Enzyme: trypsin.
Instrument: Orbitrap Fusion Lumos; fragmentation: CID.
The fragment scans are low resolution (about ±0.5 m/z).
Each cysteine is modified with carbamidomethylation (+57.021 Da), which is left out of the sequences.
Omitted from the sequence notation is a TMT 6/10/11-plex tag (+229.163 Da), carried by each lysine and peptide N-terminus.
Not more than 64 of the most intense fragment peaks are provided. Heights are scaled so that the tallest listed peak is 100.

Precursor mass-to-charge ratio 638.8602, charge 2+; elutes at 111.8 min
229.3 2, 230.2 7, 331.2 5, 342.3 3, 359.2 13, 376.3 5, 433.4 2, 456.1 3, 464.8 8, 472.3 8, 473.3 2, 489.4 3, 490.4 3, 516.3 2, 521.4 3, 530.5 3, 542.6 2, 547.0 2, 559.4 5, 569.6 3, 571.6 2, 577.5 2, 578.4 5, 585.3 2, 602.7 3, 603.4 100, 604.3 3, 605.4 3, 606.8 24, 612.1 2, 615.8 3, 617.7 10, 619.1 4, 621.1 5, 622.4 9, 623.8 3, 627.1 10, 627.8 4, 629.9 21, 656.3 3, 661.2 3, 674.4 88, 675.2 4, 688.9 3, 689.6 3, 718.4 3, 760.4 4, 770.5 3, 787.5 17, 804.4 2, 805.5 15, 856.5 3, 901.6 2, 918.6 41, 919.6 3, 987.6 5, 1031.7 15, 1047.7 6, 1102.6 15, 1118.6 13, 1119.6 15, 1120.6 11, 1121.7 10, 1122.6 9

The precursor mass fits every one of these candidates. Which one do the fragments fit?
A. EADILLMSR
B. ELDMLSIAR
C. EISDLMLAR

Answer C: EISDLMLAR. A count of matched b and y ions gives 4 for A, 8 for B and 12 for C.

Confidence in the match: 0.99
Peak labels: y2-NH3 229.3 | a1 331.2 | y3-NH3 342.3 | b1 or y3 359.2 | b2 472.3 | b3 559.4 | y5 603.4 | y5 M+1 604.3 | parent-H2O++ 629.9 | b4-H2O 656.3 | b4 674.4 | b4 M+1 675.2 | y6 718.4 | b5 787.5 | y7 805.5 | y8-NH3 901.6 | y8 918.6 | y8 M+1 919.6 | b7 1031.7 | b8 1102.6